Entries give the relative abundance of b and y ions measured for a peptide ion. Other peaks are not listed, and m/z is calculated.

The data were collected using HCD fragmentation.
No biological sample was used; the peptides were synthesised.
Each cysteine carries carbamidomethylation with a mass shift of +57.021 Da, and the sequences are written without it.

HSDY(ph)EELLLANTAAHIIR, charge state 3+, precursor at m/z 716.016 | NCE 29
175.119:110 (y1)
288.203:70 (y2)
391.238:90 (y7++)
448.259:90 (y8++)
477.666:90 (b7++)
483.778:150 (y9++)
534.208:390 (b8++)
538.346:110 (y4)
540.320:260 (y10++)
590.750:150 (b9++)
609.383:310 (y5)
626.268:90 (b10++)
680.420:350 (y6)
733.814:90 (b12++)
781.468:330 (y7)
841.240:400 (b6)
873.380:110 (b15++)
895.511:689 (y8)
954.324:999 (b7)
961.475:90 (y16++)
966.548:709 (y9)
1067.408:859 (b8)
1079.632:440 (y10)
1180.492:90 (b9)

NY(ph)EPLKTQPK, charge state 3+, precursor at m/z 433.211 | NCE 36
147.113:180 (y1)
244.166:999 (y2)
301.187:80 (y5++)
357.729:100 (y6++)
358.080:70 (b2)
372.224:70 (y3)
406.255:709 (y7++)
473.272:490 (y4)
487.122:70 (b3)
601.367:589 (y5)
714.451:300 (y6)
811.504:180 (y7)

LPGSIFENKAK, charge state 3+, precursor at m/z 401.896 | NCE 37
147.113:624 (y1)
211.144:156 (b2)
218.150:952 (y2)
230.648:140 (y4++)
268.166:62 (b3)
346.245:702 (y3)
355.198:999 (b4)
368.703:203 (y6++)
460.288:999 (y4)
468.282:47 (b5)
468.761:31 (y8++)
497.272:62 (y9++)
545.798:31 (y10++)
589.330:796 (y5)
736.399:999 (y6)
849.483:125 (y7)
936.515:78 (y8)
993.536:234 (y9)

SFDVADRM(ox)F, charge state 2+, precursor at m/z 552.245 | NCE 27
166.086:40 (y1)
235.108:330 (b2)
313.122:20 (y2)
350.135:649 (b3)
435.195:10 (y7++)
449.203:60 (b4)
469.223:60 (y3)
469.705:10 (b8++)
508.729:30 (y8++)
520.240:120 (b5)
584.250:250 (y4)
655.287:869 (y5)
754.355:350 (y6)
791.368:40 (b7)
869.382:999 (y7)
938.404:30 (b8)

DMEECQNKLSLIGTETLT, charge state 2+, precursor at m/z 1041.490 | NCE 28
233.150:352 (y2)
247.075:329 (b2)
334.197:272 (y3)
376.117:409 (b3)
505.160:488 (b4)
618.255:465 (b10++)
621.309:431 (y6)
665.191:272 (b5)
674.797:783 (b11++)
731.339:681 (b12++)
734.393:659 (y7)
759.850:454 (b13++)
793.249:216 (b6)
847.477:204 (y8)
925.419:375 (b16++)
981.961:568 (b17++)
1035.387:340 (b8)
1148.471:999 (b9)
1235.503:818 (b10)
1348.587:829 (b11)
1461.671:999 (b12)